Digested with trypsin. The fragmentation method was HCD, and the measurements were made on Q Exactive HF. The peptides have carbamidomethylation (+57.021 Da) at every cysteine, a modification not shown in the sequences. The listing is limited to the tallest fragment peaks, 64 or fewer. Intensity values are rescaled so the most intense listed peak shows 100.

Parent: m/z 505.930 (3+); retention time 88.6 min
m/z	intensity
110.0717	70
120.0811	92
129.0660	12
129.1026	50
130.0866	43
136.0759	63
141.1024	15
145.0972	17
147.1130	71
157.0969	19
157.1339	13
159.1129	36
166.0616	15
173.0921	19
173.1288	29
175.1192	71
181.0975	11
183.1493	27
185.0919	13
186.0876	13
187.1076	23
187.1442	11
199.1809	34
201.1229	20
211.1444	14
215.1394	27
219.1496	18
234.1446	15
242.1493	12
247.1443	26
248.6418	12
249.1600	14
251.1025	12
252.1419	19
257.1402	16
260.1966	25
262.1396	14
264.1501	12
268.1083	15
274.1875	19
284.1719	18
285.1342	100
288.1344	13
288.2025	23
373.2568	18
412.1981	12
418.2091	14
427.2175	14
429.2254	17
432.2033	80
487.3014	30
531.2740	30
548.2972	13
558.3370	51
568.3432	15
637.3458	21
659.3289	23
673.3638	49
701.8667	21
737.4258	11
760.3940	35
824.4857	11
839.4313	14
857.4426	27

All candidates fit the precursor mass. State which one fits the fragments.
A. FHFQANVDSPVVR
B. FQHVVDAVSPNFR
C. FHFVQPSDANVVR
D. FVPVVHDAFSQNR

C fits best. b and y ion matches: 5 for A, 1 for B, 13 for C and 2 for D.

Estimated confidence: 0.99
Interpreted peaks: {"b2": 285.13, "imm F": 120.08, "b3": 432.20, "y1": 175.12, "imm H": 110.07, "y5": 558.34, "y6": 673.36, "y7": 760.39, "y4": 487.30, "b4": 531.27, "y8": 857.44, "FV internal": 247.14, "b5": 659.33, "PS-CO internal": 157.10, "y2": 274.19, "FV-CO internal": 219.15, "y3": 373.26, "y8^2+": 429.23, "a2": 257.14, "y8-H2O": 839.43, "PS internal": 185.09, "AN internal": 186.09}